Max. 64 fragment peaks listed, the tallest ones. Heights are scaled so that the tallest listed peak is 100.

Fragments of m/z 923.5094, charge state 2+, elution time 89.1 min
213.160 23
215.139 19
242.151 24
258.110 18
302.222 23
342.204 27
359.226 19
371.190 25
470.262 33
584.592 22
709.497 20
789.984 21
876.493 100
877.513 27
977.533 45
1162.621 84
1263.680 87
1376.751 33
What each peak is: 213.160: b2, 215.139: internal LT, 242.151: internal QL, 258.110: internal EQ, 342.204: b3, 371.190: internal LEQ, 470.262: b4, 876.493: y7, 977.533: y8, 1162.621: y10, 1263.680: y11, 1376.751: y12
Matches:
1. VLEQLTGQTPVFSK(lac)AR - 40%
Precursor neutral mass: 1845.004 Da

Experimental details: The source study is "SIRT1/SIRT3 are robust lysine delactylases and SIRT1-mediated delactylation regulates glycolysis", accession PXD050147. Sample organism: Homo sapiens. Sample conditions: strain: HepG2; material: cells; health: hepatoblastoma; genotype: wild type; extract: lysine lactylation peptide enrichment (pan anti-Kla). Cleavage enzyme: trypsin. Spectra from Q Exactive HF, fragmentation method HCD.